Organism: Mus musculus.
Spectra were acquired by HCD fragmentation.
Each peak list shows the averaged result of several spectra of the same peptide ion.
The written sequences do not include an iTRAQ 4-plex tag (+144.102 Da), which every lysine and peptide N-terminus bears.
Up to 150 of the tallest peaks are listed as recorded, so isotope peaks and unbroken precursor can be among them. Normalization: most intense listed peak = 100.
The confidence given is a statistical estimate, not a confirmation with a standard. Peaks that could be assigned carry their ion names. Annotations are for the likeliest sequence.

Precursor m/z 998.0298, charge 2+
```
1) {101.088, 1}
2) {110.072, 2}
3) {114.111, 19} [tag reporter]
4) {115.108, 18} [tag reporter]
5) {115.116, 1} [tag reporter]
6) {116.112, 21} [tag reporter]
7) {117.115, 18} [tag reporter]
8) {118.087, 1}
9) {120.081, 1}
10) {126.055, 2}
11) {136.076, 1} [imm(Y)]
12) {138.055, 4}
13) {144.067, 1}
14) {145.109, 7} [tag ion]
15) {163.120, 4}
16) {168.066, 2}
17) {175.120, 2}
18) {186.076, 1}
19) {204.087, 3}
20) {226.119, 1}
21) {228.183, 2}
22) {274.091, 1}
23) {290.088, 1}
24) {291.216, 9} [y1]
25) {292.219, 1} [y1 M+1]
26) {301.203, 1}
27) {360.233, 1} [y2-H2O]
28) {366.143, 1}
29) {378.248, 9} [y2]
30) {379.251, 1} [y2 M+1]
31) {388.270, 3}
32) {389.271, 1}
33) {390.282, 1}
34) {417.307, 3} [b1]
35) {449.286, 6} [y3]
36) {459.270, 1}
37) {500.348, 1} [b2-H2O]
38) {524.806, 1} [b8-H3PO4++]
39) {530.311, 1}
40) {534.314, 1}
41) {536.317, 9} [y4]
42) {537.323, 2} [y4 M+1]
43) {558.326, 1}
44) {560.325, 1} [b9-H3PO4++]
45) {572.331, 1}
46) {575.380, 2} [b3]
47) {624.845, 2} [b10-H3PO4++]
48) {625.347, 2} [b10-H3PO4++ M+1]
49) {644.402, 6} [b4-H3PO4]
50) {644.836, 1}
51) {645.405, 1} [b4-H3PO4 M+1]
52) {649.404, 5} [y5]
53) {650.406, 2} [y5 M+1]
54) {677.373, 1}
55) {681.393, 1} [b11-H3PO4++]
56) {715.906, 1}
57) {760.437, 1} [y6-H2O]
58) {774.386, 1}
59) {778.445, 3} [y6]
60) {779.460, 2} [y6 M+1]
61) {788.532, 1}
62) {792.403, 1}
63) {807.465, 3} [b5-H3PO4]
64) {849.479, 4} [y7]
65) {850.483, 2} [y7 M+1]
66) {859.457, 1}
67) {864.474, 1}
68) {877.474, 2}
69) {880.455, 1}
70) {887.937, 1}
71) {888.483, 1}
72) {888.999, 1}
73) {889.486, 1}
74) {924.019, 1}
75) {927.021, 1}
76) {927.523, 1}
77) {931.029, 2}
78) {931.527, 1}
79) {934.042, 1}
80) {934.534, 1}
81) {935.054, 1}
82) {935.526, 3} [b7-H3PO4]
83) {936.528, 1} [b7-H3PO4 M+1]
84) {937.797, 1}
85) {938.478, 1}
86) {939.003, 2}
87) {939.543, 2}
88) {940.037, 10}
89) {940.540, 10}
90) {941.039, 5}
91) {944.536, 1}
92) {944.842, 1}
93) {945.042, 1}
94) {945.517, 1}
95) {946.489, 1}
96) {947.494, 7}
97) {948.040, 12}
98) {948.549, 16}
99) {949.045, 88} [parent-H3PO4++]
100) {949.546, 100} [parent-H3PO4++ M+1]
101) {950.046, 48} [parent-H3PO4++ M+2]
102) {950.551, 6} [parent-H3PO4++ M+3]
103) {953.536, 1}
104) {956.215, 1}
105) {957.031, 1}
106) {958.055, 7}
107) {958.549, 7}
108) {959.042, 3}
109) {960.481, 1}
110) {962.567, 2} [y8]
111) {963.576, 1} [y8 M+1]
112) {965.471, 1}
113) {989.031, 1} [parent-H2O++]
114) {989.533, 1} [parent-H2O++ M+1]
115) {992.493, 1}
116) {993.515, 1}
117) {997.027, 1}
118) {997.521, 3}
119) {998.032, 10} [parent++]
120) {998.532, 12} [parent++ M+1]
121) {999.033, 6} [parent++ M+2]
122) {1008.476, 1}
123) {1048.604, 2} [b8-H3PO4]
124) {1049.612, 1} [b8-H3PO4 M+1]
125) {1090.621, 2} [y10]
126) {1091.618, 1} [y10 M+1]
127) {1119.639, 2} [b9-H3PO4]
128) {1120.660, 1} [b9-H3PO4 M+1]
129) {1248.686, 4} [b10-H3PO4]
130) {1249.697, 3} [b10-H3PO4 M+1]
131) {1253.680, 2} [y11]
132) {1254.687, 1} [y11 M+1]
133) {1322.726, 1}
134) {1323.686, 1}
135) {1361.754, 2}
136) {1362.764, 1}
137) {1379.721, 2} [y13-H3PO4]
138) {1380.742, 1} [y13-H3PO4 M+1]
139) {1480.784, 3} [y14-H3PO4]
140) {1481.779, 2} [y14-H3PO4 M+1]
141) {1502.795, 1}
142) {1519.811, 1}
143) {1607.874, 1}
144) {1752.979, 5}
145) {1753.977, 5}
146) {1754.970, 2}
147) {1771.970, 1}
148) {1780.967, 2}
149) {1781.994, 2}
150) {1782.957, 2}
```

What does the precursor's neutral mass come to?
1994.045 Da, the result of (m/z minus 1.00728) times 2.

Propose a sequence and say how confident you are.
KTGS[Phospho]YGALAEISASK (prob. 0.98)

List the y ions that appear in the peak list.
y1, y2, y3, y4, y5, y6, y7, y8, y10 and y11.

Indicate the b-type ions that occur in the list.
b1 and b3.